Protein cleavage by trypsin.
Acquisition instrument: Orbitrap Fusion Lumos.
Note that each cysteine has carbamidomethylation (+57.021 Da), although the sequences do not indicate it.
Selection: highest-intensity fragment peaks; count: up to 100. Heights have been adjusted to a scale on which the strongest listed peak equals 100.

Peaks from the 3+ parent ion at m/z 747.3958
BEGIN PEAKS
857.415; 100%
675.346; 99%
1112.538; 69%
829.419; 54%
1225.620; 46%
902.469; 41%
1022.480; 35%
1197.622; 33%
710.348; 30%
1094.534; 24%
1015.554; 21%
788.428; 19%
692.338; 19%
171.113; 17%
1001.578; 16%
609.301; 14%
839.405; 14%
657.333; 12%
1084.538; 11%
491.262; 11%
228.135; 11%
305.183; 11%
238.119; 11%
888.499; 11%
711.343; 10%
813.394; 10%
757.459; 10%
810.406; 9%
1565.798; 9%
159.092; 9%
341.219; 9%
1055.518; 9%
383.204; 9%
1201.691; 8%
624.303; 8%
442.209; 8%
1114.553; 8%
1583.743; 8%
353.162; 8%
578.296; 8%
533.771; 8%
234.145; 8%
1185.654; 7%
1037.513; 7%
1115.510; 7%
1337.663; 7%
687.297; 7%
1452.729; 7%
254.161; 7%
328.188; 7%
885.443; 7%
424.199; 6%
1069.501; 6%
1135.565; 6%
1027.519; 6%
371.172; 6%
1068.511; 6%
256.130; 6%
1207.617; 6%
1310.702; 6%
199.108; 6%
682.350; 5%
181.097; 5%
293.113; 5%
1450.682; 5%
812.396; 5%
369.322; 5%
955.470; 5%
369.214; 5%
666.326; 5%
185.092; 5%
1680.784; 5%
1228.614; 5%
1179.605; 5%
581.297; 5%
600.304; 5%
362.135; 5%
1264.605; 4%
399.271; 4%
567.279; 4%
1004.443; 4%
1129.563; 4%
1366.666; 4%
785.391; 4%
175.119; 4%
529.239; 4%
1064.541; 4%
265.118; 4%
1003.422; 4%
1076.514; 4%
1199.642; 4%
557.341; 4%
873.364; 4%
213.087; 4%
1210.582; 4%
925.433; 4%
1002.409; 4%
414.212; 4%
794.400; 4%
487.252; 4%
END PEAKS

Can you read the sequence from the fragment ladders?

The precursor at m/z 747.3958 with charge 3+ has a neutral mass of 2239.166 Da.

Start at 19.018 (water plus a proton) and follow the y series from the C-terminus:
y2 234.145: +215.127 = a gap (could be K + S, in either order)
y3 305.183: +71.038 = A
y4 491.262: +186.079 = W
y5 578.296: +87.034 = S
y6 675.346: +97.050 = P
y7 788.428: +113.082 = L/I
y8 902.469: +114.041 = N
y9 1015.554: +113.085 = L/I
y11 1185.654: +170.100 = a gap (could be A + V, or G + L/I, in either order)
From the last y ion up to MH+: 1054.52 = a stretch of undetermined residues

b series, read from the N-terminus, starting from a proton (1.007):
b2 254.161: +253.154 = a gap (could be P + R, in either order)
b3 383.204: +129.043 = E
b5 609.301: +226.097 = a gap (could be E + P, in either order)
b6 710.348: +101.047 = T
b7 857.415: +147.067 = F
b9 1055.518: +198.103 = a gap (could be P + T, in either order)
b10 1112.538: +57.020 = G
b11 1225.620: +113.082 = L/I
b13 1452.729: +227.109 = a gap (could be L/I + N, or Q + V, in either order)

From these steps alone: <253.154>E<226.097>TF<198.103>GLLNLPSWA<215.127>. Leu and Ile weigh the same, so both are written L.

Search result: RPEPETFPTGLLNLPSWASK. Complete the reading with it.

The gap of 253.154 is RP, calculated 253.154.
The gap of 226.097 is PE, calculated 226.095.
The gap of 198.103 is PT, calculated 198.100.
The gap of 215.127 is SK, calculated 215.127.
Calculated mass 2239.164 Da; observed 2239.166 Da.

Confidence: 99%
Matched peaks: b(7) (857.415), y(6) (675.346), b(10) (1112.538), a(7) (829.419), b(11) (1225.620), y(8) (902.469), a(11) (1197.622), b(6) (710.348), b(10)-18 (1094.534), y(9) (1015.554), y(7) (788.428), b(6)-18 (692.338), internal-GL (171.113), b(5) (609.301), b(7)-18 (839.405), y(6)-18 (657.333), a(10) (1084.538), y(4) (491.262), internal-LN (228.135), y(3) (305.183), internal-PTG-18 (238.119), imm(W) (159.092), internal-LLN (341.219), b(9) (1055.518), b(3) (383.204), internal-PSWA (442.209), internal-PSW-18 (353.162), y(5) (578.296), y(2) (234.145), y(11) (1185.654), b(9)-18 (1037.513), b(13) (1452.729), b(2) (254.161), y(8)-17 (885.443), a(9) (1027.519), internal-PSW (371.172), internal-PTG (256.130), b(11)-18 (1207.617), internal-PT (199.108), a(6) (682.350), internal-PT-18 (181.097), internal-PTGL (369.214), internal-PS (185.092), internal-PSWAS (529.239)